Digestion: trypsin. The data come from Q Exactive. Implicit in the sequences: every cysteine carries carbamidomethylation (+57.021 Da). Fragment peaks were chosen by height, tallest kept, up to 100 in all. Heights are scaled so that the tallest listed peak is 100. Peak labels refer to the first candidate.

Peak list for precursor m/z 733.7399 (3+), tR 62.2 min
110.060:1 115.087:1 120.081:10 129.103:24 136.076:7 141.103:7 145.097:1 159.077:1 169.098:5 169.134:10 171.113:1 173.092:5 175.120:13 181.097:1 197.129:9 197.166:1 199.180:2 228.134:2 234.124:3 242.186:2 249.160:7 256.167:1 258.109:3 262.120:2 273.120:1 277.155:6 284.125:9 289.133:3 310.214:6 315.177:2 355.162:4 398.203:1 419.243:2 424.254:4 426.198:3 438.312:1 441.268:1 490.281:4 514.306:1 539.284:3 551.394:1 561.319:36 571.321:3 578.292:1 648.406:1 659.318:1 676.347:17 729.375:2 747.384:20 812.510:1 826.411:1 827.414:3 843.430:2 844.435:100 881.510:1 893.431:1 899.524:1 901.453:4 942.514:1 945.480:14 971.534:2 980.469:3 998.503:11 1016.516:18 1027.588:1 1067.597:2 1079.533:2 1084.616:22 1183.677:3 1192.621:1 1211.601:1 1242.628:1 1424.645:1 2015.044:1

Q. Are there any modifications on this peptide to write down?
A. No, there is none to report.

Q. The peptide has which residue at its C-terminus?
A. Arginine [R].

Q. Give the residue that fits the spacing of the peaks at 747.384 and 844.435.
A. Taking the difference yields 97.051, in agreement with proline (P), residue mass 97.053.

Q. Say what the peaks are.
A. y_1 +R (175.120), y_3 +LM (419.243), y_4 +A (490.281), y_5 +A (561.319), y_6 +D (676.347), y_7 +A (747.384), y_8 +P (844.435), y_9 +T (945.480), y_10 +A (1016.516), b_2 +KL (242.186), b_4 +PV (438.312), b_5 +L (551.394), b_7 +NF (812.510), b_8 +S (899.524), b_10 +AG (1027.588), b_10++ (514.306), b_11 +G (1084.616), b_12 +V (1183.677), y_2-NH3 (289.133), y_6-NH3 (659.318), y_7-H2O (729.375), y_8-H2O (826.411), y_8-NH3 (827.414), y_10-H2O (998.503), y_12-NH3++ (578.292), y_13-H2O (1211.601), b_6-NH3 (648.406), b_8-H2O (881.510), b_8-H2O++ (441.268), b_11-NH3 (1067.597), internal-PA-CO (141.103), internal-AT-CO (145.097), internal-SA (159.077), internal-PA (169.098), internal-PV-CO (169.134), internal-VA (171.113), internal-AT (173.092), internal-PV (197.129), internal-LN (228.134), internal-NF-CO (234.124), internal-AAL (256.167), internal-ADA (258.109), internal-NF (262.120), internal-SAGG (273.120), internal-PAD (284.125), internal-LPV (310.214), internal-PADA (355.162), internal-PVLN (424.254), internal-PADAA (426.198), internal-PADAAL (539.284), internal-PVLNF (571.321), imm. F (120.081)

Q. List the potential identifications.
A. KLPVLNFSAGGVATPADAALMR (confidence 99%)